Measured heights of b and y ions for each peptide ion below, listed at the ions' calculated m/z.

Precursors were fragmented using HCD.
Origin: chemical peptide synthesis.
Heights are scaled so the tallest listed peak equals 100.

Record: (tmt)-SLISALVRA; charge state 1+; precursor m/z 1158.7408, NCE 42
430.286 = 100.0 "b2+"
317.202 = 79.0 "b1+"
630.402 = 77.0 "b4+"
701.440 = 58.0 "b5+"
543.370 = 56.0 "b3+"
814.524 = 30.0 "b6+"
913.592 = 9.0 "b7+"
458.309 = 7.0 "y4+"
246.156 = 6.0 "y2+"
1069.693 = 6.0 "b8+"
345.224 = 5.0 "y3+"
529.346 = 3.0 "y5+"
616.378 = 2.0 "y6+"

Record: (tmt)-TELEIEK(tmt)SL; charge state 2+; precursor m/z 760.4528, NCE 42
702.387 = 100.0 "b4+"
460.260 = 91.0 "b2+"
331.218 = 43.0 "b1+"
576.392 = 39.0 "y3+"
573.345 = 38.0 "b3+"
705.434 = 29.0 "y4+"
815.471 = 27.0 "b5+"
944.514 = 27.0 "b6+"
818.518 = 17.0 "y5+"
947.561 = 12.0 "y6+"
651.389 = 10.0 "b7++"
1060.645 = 8.0 "y7+"
1189.688 = 6.0 "y8+"
694.906 = 5.0 "b8++"
219.134 = 1.0 "y2+"

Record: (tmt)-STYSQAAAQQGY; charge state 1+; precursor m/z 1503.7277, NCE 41
796.404 = 100.0 "b5+"
668.345 = 73.0 "b4+"
867.441 = 62.0 "b6+"
418.250 = 60.0 "b2+"
581.313 = 59.0 "b3+"
317.202 = 46.0 "b1+"
938.478 = 29.0 "b7+"
1009.515 = 6.0 "b8+"
182.081 = 3.0 "y1+"
239.103 = 3.0 "y2+"

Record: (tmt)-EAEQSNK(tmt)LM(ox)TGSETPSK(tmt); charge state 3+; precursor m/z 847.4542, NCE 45
560.361 = 100.0 "y3+"
359.213 = 64.0 "b1+"
376.276 = 45.0 "y1+"
559.292 = 42.0 "b3+"
430.250 = 36.0 "b2+"
623.346 = 27.0 "b7++"
687.351 = 27.0 "b4+"
661.408 = 19.0 "y4+"
888.426 = 17.0 "b6+"
934.504 = 17.0 "y7+"
463.308 = 15.0 "y2+"
774.383 = 12.0 "b5+"
679.888 = 9.0 "b8++"
790.451 = 5.0 "y5+"
1091.575 = 5.0 "y16++"
1035.552 = 4.0 "y8+"
877.483 = 3.0 "y6+"
280.684 = 2.0 "y3++"

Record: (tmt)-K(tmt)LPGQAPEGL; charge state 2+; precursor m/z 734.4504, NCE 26
527.345 = 100.0 "b6++"
415.219 = 75.0 "y4+"
640.392 = 65.0 "b8++"
1053.682 = 64.0 "b6+"
668.903 = 46.0 "b9++"
700.512 = 38.0 "b2+"
491.826 = 35.0 "b5++"
982.645 = 26.0 "b5+"
768.389 = 25.0 "y8+"
587.428 = 22.0 "b1+"
486.256 = 17.0 "y5+"
575.871 = 10.0 "b7++"
318.166 = 4.0 "y3+"
854.586 = 4.0 "b4+"
881.473 = 3.0 "y9+"

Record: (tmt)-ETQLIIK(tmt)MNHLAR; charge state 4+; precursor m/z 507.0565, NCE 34
606.366 = 100.0 "y8++"
588.319 = 65.1 "b3+"
549.824 = 46.0 "y7++"
662.908 = 46.0 "y9++"
701.403 = 42.8 "b4+"
496.299 = 15.9 "y4+"
460.260 = 14.3 "b2+"
719.450 = 14.3 "y10++"
642.918 = 12.7 "b7++"
175.119 = 11.1 "y1+"
610.342 = 11.1 "y5+"
741.382 = 9.5 "y6+"
814.487 = 7.9 "b5+"
246.156 = 6.3 "y2+"
248.653 = 6.3 "y4++"
404.580 = 6.3 "y8+++"
765.460 = 6.3 "b9++"
708.438 = 4.8 "b8++"
371.195 = 3.2 "y6++"
556.338 = 3.2 "y12+++"
305.675 = 1.6 "y5++"
366.885 = 1.6 "y7+++"
479.969 = 1.6 "y10+++"

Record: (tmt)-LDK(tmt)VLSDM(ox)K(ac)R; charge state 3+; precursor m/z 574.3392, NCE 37
615.379 = 100.0 "b7++"
175.119 = 50.0 "y1+"
458.281 = 50.0 "b2+"
457.807 = 31.0 "b4++"
514.349 = 27.0 "b5++"
408.273 = 22.0 "b3++"
492.260 = 17.0 "y3+"
343.254 = 16.0 "b1+"
557.865 = 16.0 "b6++"
345.224 = 14.0 "y2+"
632.368 = 7.0 "y8++"
688.897 = 5.0 "b8++"
689.882 = 5.0 "y9++"
773.949 = 5.0 "b9++"
694.319 = 3.0 "y5+"
807.403 = 3.0 "y6+"
906.471 = 1.0 "y7+"

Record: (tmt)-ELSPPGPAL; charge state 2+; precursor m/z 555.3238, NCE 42
559.329 = 100.0 "b3+"
359.213 = 45.0 "b1+"
472.297 = 42.0 "b2+"
810.456 = 42.0 "b6+"
300.192 = 16.0 "y3+"
454.266 = 11.0 "y5+"
551.319 = 9.0 "y6+"
203.139 = 6.0 "y2+"
132.102 = 5.0 "y1+"
357.213 = 5.0 "y4+"
656.382 = 5.0 "b4+"
753.434 = 2.0 "b5+"

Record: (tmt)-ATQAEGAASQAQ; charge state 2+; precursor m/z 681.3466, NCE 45
787.415 = 100.0 "b6+"
530.314 = 91.0 "b3+"
147.076 = 69.0 "y1+"
601.351 = 68.0 "b4+"
730.393 = 49.0 "b5+"
858.452 = 44.0 "b7+"
402.255 = 38.0 "b2+"
218.114 = 27.0 "y2+"
301.207 = 27.0 "b1+"
929.489 = 12.0 "b8+"
1016.521 = 3.0 "b9+"

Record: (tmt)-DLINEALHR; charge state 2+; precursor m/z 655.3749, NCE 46
175.119 = 100.0 "y1+"
345.197 = 82.0 "b1+"
458.281 = 77.0 "b2+"
685.408 = 42.0 "b4+"
814.451 = 42.0 "b5+"
571.365 = 33.0 "b3+"
496.299 = 14.0 "y4+"
885.488 = 13.0 "b6+"
965.553 = 10.0 "y8+"
312.178 = 7.0 "y2+"
852.469 = 7.0 "y7+"
739.385 = 4.0 "y6+"
425.262 = 3.0 "y3+"
625.342 = 3.0 "y5+"

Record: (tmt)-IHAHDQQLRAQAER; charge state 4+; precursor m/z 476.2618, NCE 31
607.815 = 100.0 "y10++"
451.232 = 64.5 "y11+++"
550.302 = 51.6 "y9++"
480.313 = 45.2 "b2+"
676.345 = 38.7 "y11++"
551.350 = 35.5 "b3+"
175.119 = 22.6 "y1+"
402.222 = 22.6 "b5++"
474.911 = 22.6 "y12+++"
240.660 = 19.4 "b2++"
343.254 = 16.1 "b1+"
344.708 = 9.7 "b4++"
520.598 = 9.7 "y13+++"
576.643 = 9.7 "b13+++"
711.863 = 9.7 "y12++"
422.243 = 6.5 "y7++"
466.251 = 6.5 "b6++"
486.273 = 6.5 "y8++"
530.280 = 6.5 "b7++"
574.294 = 6.5 "y5+"
276.179 = 3.2 "b3++"
375.199 = 3.2 "y3+"
443.584 = 3.2 "b9+++"
503.257 = 3.2 "y4+"
509.950 = 3.2 "b11+++"

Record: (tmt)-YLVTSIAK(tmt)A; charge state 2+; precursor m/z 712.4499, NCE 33
667.926 = 100.0 "b8++"
819.514 = 82.0 "y6+"
393.234 = 78.0 "b1+"
605.386 = 75.0 "b3+"
506.318 = 72.0 "b2+"
918.582 = 50.0 "y7+"
518.350 = 43.0 "y3+"
1031.666 = 43.0 "y8+"
718.466 = 41.0 "y5+"
706.434 = 31.0 "b4+"
447.313 = 27.0 "y2+"
793.466 = 21.0 "b5+"
631.434 = 15.0 "y4+"
906.550 = 15.0 "b6+"
977.587 = 13.0 "b7+"

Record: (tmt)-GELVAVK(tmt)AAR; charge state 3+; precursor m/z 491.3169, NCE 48
175.119 = 100.0 "y1+"
416.234 = 80.0 "b2+"
529.318 = 61.0 "b3+"
628.387 = 36.0 "b4+"
699.424 = 30.0 "b5+"
287.192 = 29.0 "b1+"
844.557 = 11.0 "y6+"
578.379 = 10.0 "b7++"
246.156 = 9.0 "y2+"
317.193 = 9.0 "y3+"
798.492 = 9.0 "b6+"
943.625 = 6.0 "y7+"
387.263 = 4.0 "y5++"
422.782 = 4.0 "y6++"
472.316 = 4.0 "y7++"
528.858 = 3.0 "y8++"
593.379 = 3.0 "y9++"
613.897 = 3.0 "b8++"
773.519 = 3.0 "y5+"

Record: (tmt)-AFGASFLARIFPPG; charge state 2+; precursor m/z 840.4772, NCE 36
270.145 = 100.0 "y3+"
575.832 = 66.0 "b9++"
301.207 = 60.0 "b1+"
576.334 = 48.0 "b4+"
705.908 = 47.0 "b11++"
173.092 = 41.0 "y2+"
1379.747 = 37.0 "y13+"
810.435 = 36.0 "b6+"
1232.679 = 28.0 "y12+"
448.276 = 25.0 "b2+"
754.435 = 24.0 "b12++"
632.374 = 21.0 "b10++"
923.519 = 20.0 "b7+"
505.297 = 15.0 "b3+"
663.366 = 15.0 "b5+"
1410.810 = 15.0 "b11+"
1104.620 = 13.0 "y10+"
994.556 = 12.0 "b8+"
1175.657 = 10.0 "y11+"
757.436 = 7.0 "y7+"
870.520 = 7.0 "y8+"
417.213 = 6.0 "y4+"
1017.588 = 5.0 "y9+"
1263.741 = 5.0 "b10+"
802.961 = 4.0 "b13++"